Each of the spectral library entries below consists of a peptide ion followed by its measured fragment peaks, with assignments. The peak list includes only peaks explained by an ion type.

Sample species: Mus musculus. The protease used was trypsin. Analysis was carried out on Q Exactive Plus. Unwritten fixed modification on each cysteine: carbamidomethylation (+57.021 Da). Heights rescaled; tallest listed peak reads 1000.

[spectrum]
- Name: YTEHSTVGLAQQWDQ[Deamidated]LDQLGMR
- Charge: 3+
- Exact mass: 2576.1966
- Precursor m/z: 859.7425
MZ | Abund | Ion
:--- | :--- | :---
270.1805 | 143 | int. VGL
313.1868 | 133 | int. LAQ
363.1808 | 593 | y3
476.2661 | 356 | y4
604.3239 | 506 | y5
719.3494 | 423 | y6
818.3685 | 180 | b7
832.4331 | 200 | y7
875.3914 | 371 | b8
960.4835 | 377 | a9
961.4799 | 539 | y8
988.4739 | 610 | b9
1059.5115 | 471 | b10
1076.5031 | 1000 | y9
1262.5974 | 638 | y10
1315.6379 | 163 | b12
1373.6298 | 147 | y11-NH3
1374.6287 | 148 | y11-NH3 M+1
How sure: high, 98%

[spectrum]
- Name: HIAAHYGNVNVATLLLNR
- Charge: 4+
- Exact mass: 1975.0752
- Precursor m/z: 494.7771
MZ | Abund | Ion
:--- | :--- | :---
136.0757 | 502 | Y immonium
175.1188 | 834 | y1
223.1559 | 457 | a2
251.1492 | 512 | b2
272.1351 | 154 | y2-NH3
289.1609 | 144 | y2
313.1858 | 105 | int. VNV
393.2233 | 141 | b4
402.2453 | 912 | y3
432.7091 | 505 | b8++
482.2420 | 144 | b9++
515.3245 | 1000 | y4
530.2796 | 127 | b5
539.2661 | 601 | b10++
628.4174 | 504 | y5
729.4500 | 847 | y6
782.4912 | 113 | y7-H2O
800.4962 | 245 | y7
How sure: high, 99%